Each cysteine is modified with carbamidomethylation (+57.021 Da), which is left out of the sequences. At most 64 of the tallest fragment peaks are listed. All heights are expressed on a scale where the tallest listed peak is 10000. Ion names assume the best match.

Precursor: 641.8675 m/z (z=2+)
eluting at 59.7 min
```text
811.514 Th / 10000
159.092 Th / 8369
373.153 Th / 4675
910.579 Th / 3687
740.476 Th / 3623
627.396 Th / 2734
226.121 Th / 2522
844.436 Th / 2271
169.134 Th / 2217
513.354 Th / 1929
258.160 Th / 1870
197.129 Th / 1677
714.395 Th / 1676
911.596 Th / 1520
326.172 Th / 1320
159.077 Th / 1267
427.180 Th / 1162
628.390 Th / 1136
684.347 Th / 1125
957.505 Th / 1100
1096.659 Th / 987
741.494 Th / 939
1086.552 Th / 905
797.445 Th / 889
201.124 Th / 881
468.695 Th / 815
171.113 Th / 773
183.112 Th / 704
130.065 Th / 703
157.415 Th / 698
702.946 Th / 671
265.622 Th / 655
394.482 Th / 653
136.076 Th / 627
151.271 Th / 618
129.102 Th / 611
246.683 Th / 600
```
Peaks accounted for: y4 = 513.354, y5 = 627.396, y6 = 740.476, y7 = 811.514, y8 = 910.579, y9 = 1096.659, b3 = 373.153, y1-H2O = 129.102, a2 = 159.077, internal VA = 171.113, immonium W = 159.092
Proposed sequence: GEWVALNPLRK
Confidence in the match: 99%
Modifications: none | Intensity explained: 56% | Backbone bonds with an ion: 6 of 10 | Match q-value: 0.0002 | Organism: Homo sapiens

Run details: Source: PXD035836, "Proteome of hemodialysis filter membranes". Organism(s): Homo sapiens. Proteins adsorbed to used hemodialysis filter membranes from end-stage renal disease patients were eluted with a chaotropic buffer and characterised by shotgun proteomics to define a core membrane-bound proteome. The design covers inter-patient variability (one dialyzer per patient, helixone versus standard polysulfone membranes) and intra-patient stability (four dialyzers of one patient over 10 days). Experimental condition: material: hemodialysis membrane eluate; clinical group: end stage renal disease; treatment: hemodialysis; extract: chaotropic buffer elution; time: day 5; method: Orbitrap Exploris 480 with FAIMS. Digestion of the proteins employed trypsin. Fragmentation: HCD.